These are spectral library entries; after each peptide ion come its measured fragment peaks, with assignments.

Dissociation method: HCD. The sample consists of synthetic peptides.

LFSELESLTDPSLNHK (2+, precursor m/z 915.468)
120.081 98 imm. F
147.113 33 y1
175.119 31
201.123 40 internal SL
215.138 42 internal LT
217.081 116 internal SE
233.165 232 a2
235.108 39 internal FS
243.135 87 internal EL
261.160 191 b2
266.159 42 y2-H2O
284.171 107 y2
312.155 76 internal SEL-H2O
319.199 47
330.166 166 internal SEL
346.141 71 internal FSE-H2O
348.193 86 b3
364.152 83 internal FSE
376.188 33
381.186 45 y3-NH3
395.228 55
398.214 115 y3
412.219 31 internal PSLN
413.244 72
425.239 36
441.199 62
443.255 45
449.239 63 a4
459.218 171 b4-H2O
477.232 151 b4
484.276 207
521.284 32
528.240 34
545.295 43
546.248 37
549.278 77 internal PSLNH
562.324 56 a5
567.289 41
572.300 54 b5-H2O
575.231 73
590.316 48 b5
597.360 108
606.277 36
641.323 63
659.337 52
677.372 126 y6-H2O
678.358 138 y6-NH3
695.383 1000 y6
701.350 32 b6-H2O
788.384 35 b7-H2O
810.411 133 y7
897.509 39
911.460 256 y8
917.428 79
918.443 47
1024.548 124 y9
1025.536 39
1094.539 58 y10-NH3
1111.571 323 y10
1222.612 63 y11-H2O
1240.614 242 y11
1336.666 31 y12-NH3
1353.700 116 y12
1569.777 73 y14
ID confidence: high, 99%

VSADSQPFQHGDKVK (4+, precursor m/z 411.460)
120.081 37 imm. F
129.066 45
129.102 110 y1-H2O
130.086 51 y1-NH3
131.082 100 internal SA-CO
147.113 87 y1
159.076 104 internal SA
159.113 54 a2
169.097 30 b2-H2O
187.071 28 internal AD
187.107 93 b2
203.067 30 internal DS
216.097 24 internal SQ
217.133 116 internal PF-CO
230.114 25
240.134 70 b3-H2O
245.128 79 internal PF
246.180 44 y2
256.094 23 internal SAD-H2O
273.119 36
274.103 113 internal SAD
276.134 24 internal FQ
285.630 24
342.195 31 y6^2+
343.124 45
346.522 39
352.526 176 y9^3+
361.136 34 internal SADS
373.173 195 b4
374.275 57 y3
397.220 49 y7-H2O^2+
397.713 69 y7-NH3^2+
405.698 29
414.197 27
424.183 23
432.208 24 a5
442.192 91 b5-H2O
450.885 31
455.232 46
459.219 119
460.204 85 b5
462.240 23
477.230 196
479.759 162 y8^2+
503.577 35
519.277 137 y9-H2O^2+
528.285 1000 y9^2+
546.325 112 y5
583.802 135 y10-NH3^2+
609.307 63
665.371 25 y6-H2O
675.825 58
682.293 51 internal PFQHGD
683.387 149 y6
684.830 60 y12-NH3^2+
693.340 69 y12^2+
793.431 23 y7-H2O
794.418 63 y7-NH3
810.383 44
811.441 69 y7
891.444 48
909.458 39
958.513 48 y8
1055.553 25 y9
ID confidence: high, 99%

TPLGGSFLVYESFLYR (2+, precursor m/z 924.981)
120.081 42 imm. F
171.113 410 a2
175.119 131 y1
183.149 215 internal PL-CO
199.108 433 b2
211.144 123 internal PL
228.134 187 internal LGG
250.155 36
261.159 35 internal FL
268.165 87 internal PLG
294.181 154 b3-H2O
312.192 228 b3
321.156 53 y2-NH3
325.187 120 internal PLGG
327.202 91
338.182 80 y2
369.213 140 b4
394.210 53
408.223 66 b5-H2O
412.220 77 internal PLGGS
426.237 60 b5
434.240 57 y3-NH3
444.223 53
451.272 58
462.234 64
477.245 67
485.272 33 a6
495.255 91 b6-H2O
513.269 81 b6
531.294 42
541.277 64
559.287 65 internal PLGGSF
561.304 40
598.335 72 y4
614.332 34
624.311 33
632.336 68 a7
642.326 125 b7-H2O
644.376 53
654.358 34
660.334 81 b7
672.372 88
685.367 328 y5
745.423 47 a8
755.412 76 b8-H2O
771.439 51
773.419 77 b8
814.411 260 y6
854.480 50 b9-H2O
865.456 32 y15-H2O^2+
872.491 58 b9
874.455 201 y15^2+
915.978 108 parent-H2O^2+
977.472 945 y7
1076.540 738 y8
1145.634 38
1189.625 565 y9
1336.694 393 y10
1408.704 69
1423.726 266 y11
1480.748 324 y12
1519.757 46 y13-H2O
1537.770 1000 y13
1650.853 325 y14
ID confidence: high, 99%

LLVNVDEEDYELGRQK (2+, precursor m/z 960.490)
186.123 83 internal VN-CO
199.181 384 a2
214.118 204 internal VN
227.175 946 b2
275.172 67 y2
281.222 55
313.186 91 internal VNV
326.244 229 b3
327.203 138 internal LVN
395.263 53
423.261 58 b4-NH3
426.269 118 internal LVNV
428.214 77 internal VNVD
431.271 67 y3
440.287 373 b4
488.294 377 y4
494.337 75
511.358 132 a5
522.331 123 b5-NH3
539.355 251 b5
601.378 331 y5
633.799 74 y10^2+
654.383 160 b6
691.314 59 y11^2+
702.258 51
730.421 181 y6
740.853 95 y12^2+
783.428 44 b7
789.362 109 y13-NH3^2+
797.870 612 y13^2+
838.394 52 y14-H2O^2+
838.899 62 y14-NH3^2+
839.399 72 y14-NH3^2+ 13C
847.406 1000 y14^2+
893.485 540 y7
895.466 50
896.451 54
903.940 199 y15^2+
904.450 263
909.439 68
912.468 50 b8
928.457 93
928.967 121
943.459 51
951.492 201 parent-H2O^2+
951.985 497
1008.509 252 y8
1027.489 137 b9
1137.552 244 y9
1249.575 44 y10-NH3
1266.595 375 y10
1319.606 56 b11
1320.592 61
1363.630 81
1364.605 95 y11-NH3
1381.623 789 y11
1480.689 241 y12
1577.717 81 y13-NH3
1578.700 47
1594.738 350 y13
1645.799 47 b14
1646.825 51
1693.811 91 y14
1694.793 117
ID confidence: high, 99%